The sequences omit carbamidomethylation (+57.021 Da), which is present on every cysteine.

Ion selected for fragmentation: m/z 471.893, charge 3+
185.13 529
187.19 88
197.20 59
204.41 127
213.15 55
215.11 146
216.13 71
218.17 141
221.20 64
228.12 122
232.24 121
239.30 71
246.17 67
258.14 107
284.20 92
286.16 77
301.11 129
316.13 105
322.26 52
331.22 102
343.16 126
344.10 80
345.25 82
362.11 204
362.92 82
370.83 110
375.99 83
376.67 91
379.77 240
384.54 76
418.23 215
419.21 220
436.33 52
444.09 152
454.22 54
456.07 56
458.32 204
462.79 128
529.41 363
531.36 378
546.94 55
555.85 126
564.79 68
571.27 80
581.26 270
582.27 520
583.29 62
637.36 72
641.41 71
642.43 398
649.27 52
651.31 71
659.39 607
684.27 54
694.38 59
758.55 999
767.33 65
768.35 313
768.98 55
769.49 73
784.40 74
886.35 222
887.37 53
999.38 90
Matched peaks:
- y4, 456.07
- y5 +D, 571.27
- y6 +I, 684.27
- y6^2+, 343.16
- y8 +SD, 886.35
- y8^2+, 444.09
- y9 +L, 999.38
- y10^2+ +E, 564.79
- b2 +VW, 286.16
- y2-17, 187.19
- y3-18, 301.11
- y10-18^2+, 555.85
- a2, 258.14
- y8 isotope, 887.37
Best candidate: VWELSDIDHDGK (probable, 90%)
Chemical formula: C62H92N16O22 | Monoisotopic mass: 1412.6572 Da | Explained intensity: 15%

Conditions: Sample species: Mus musculus. The digesting enzyme was trypsin. The mass spectrometer used was Orbitrap Eclipse, with HCD as the fragmentation method. Fragment masses are of low resolution, good to about 0.5 m/z.